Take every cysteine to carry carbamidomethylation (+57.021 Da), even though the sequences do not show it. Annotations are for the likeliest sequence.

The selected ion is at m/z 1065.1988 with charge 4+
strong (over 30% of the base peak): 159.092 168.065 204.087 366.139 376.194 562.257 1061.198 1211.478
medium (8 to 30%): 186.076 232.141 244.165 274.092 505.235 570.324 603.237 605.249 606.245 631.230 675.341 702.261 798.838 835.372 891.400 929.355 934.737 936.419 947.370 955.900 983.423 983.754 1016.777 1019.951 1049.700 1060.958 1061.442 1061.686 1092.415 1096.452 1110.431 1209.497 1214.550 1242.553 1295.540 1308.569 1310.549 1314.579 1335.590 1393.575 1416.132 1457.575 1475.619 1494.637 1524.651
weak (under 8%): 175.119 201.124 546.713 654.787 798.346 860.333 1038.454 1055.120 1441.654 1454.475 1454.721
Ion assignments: 159.092 (Imm-W), 175.119 (y1), 232.141 (y2), 376.194 (y4), 505.235 (y5), 546.713 (b10-H2O++), 562.257 (y6), 603.237 (a5), 605.249 (b11++), 606.245 (y11++), 631.230 (b5), 654.787 (b12++), 675.341 (y7), 702.261 (b6), 798.346 (b15++), 835.372 (y8), 860.333 (b8), 929.355 (b9-H2O), 936.419 (y9), 947.370 (b9), 955.900 (b17++), 983.423 (b25+++), 983.754 (b25+++ iso1), 1019.951 (b18++), 1060.958 (precursor-NH3++++), 1092.415 (b10-H2O), 1096.452 (y10), 1110.431 (b10), 1209.497 (b11), 1211.478 (y11), 1242.553 (b22++), 1308.569 (b12), 1310.549 (y12), 1335.590 (b23++), 1393.575 (y13-CH4SO), 1457.575 (y13), 1475.619 (y25++), 1494.637 (b14)
ID: CFDHAAGTSYVVGETWEKPYQGWMM(+15.99)VDCTCLGEGSGR (80%); or CFDHAAGTSYVVGETWEKPYQGWM(+15.99)MVDCTCLGEGSGR (20%)
The peaks do not settle the modification site.
Observed mass: 4256.766 Da

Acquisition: Recorded for this sample: material: plasma. The digest was prepared with trypsin. Fragmentation | HCD.